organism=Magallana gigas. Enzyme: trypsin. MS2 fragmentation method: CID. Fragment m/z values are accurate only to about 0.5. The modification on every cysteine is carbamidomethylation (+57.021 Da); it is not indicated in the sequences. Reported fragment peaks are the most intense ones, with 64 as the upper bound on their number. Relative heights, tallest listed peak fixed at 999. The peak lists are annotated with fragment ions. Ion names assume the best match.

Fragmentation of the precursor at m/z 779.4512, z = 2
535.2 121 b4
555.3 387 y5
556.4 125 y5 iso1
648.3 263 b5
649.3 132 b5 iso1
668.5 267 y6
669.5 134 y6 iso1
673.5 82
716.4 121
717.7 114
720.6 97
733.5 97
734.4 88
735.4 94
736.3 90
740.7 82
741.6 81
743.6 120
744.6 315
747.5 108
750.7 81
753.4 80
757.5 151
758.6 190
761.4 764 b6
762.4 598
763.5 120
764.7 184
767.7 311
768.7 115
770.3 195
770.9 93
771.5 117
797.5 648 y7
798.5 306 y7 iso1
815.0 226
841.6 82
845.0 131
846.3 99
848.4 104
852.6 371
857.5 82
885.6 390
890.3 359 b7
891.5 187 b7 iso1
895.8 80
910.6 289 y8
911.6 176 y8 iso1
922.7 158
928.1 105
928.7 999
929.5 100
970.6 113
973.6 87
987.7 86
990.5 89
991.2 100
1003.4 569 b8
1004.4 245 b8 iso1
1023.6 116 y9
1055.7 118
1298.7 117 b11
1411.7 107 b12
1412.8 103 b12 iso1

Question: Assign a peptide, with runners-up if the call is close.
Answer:
  [Gln->pyro-Glu]-QFFELIEIPVVLK, 0.99

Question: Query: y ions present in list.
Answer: y5, y6, y7, y8 and y9.

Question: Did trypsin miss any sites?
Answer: None.